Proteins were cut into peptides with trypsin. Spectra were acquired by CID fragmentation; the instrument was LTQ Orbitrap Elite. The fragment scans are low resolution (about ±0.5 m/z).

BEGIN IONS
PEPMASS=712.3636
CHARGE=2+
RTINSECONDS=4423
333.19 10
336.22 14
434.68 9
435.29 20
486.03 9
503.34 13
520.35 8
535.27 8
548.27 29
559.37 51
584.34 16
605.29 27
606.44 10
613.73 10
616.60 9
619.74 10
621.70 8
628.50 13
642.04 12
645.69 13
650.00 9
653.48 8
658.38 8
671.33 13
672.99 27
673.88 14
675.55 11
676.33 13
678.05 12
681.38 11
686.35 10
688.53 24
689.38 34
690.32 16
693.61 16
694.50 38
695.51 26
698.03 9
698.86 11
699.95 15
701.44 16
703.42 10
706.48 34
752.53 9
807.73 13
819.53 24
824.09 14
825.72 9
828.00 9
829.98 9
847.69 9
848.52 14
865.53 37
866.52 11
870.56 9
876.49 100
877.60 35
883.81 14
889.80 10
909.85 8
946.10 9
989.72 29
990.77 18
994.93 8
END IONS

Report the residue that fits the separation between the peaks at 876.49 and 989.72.
The residue mass of leucine or isoleucine (L/I) is 113.08, which matches the gap of 113.23.

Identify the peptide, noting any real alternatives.
DGYVLGIFPEGTR
Assignment confidence: 99%

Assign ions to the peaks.
333.19 [y3]; 336.22 [b3]; 435.29 [b4]; 520.35 [a5]; 548.27 [b5]; 559.37 [y5]; 605.29 [b6]; 606.44 [b6+i]; 689.38 [y6-NH3]; 690.32 [y6-NH3+i]; 703.42 [precursor-H2O²⁺]; 706.48 [y6]; 819.53 [y7]; 865.53 [b8]; 866.52 [b8+i]; 876.49 [y8]; 877.60 [y8+i]; 989.72 [y9]; 990.77 [y9+i]